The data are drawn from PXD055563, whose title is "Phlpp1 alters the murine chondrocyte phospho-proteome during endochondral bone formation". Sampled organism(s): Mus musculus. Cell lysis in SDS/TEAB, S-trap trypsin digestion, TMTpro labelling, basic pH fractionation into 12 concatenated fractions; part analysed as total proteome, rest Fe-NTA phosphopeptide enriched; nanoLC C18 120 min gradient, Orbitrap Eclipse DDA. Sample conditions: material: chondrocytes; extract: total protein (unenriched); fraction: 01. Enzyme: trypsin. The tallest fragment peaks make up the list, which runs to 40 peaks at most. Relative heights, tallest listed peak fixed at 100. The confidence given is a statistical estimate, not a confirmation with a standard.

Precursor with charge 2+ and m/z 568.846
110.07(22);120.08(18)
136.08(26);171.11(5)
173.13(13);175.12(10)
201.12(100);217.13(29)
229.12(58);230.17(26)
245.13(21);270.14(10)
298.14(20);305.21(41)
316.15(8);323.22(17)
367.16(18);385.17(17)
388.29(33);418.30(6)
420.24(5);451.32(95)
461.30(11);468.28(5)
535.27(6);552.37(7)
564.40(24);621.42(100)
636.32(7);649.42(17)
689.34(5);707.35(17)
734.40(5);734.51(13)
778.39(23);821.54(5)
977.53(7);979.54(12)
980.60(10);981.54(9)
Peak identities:
  451.32 y1
  564.40 y2
  621.42 y3
  734.51 y4
  821.54 y5
  229.12 b2
  316.15 b3
  298.14 b3-H2O
  385.17 b4-H2O
  201.12 a2
  171.11 internal IG
  305.21 cleaved tag
Putative IDs:
#1 DISSIGLK[+304.2071], 0.99
Formula: C44[13C]7H90N10[15N]2O16
Cleavages seen: 6 of 7
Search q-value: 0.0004
Source protein: Cullin-associated NEDD8-dissociated protein 1 (Cand1, Q6ZQ38)
Location: 104-111
Protein's organism: Mus musculus